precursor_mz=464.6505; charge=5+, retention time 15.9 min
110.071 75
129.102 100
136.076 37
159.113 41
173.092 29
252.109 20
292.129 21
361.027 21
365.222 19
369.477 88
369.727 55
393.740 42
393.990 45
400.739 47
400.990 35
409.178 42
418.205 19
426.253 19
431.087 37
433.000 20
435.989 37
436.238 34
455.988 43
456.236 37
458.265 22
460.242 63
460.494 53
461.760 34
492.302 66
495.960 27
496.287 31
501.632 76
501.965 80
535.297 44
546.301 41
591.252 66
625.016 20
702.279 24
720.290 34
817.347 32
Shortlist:
1. SRSSKTFKPKKNIPEGSHQY	90%
Modified residues: none
Error: +1.3 ppm
Explained intensity: 36%
Bonds covered: 7 of 19
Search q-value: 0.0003
Peaks accounted for: Imm-H (110.071), Imm-Y (136.076), y(2)-H2O (292.129), y(7)^2+ (409.178), b(4) (418.205), b(8)^2+ (461.760), b(13)^3+ (501.632), b(13)^3+ 13C (501.965), b(5) (546.301), y(5) (591.252), b(17)^3+ (625.016), y(6)-H2O (702.279), y(6) (720.290), y(7) (817.347)

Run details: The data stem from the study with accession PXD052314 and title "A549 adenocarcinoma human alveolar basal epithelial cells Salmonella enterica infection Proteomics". Species listed for the study: Escherichia coli and Homo sapiens. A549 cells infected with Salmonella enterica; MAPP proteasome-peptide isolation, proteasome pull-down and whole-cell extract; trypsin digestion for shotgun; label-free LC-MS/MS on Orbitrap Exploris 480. Recorded for this sample: strain: A549; material: cells. No digest: the peptides were measured without adding a protease. Data were collected with HCD fragmentation on Orbitrap Exploris 480.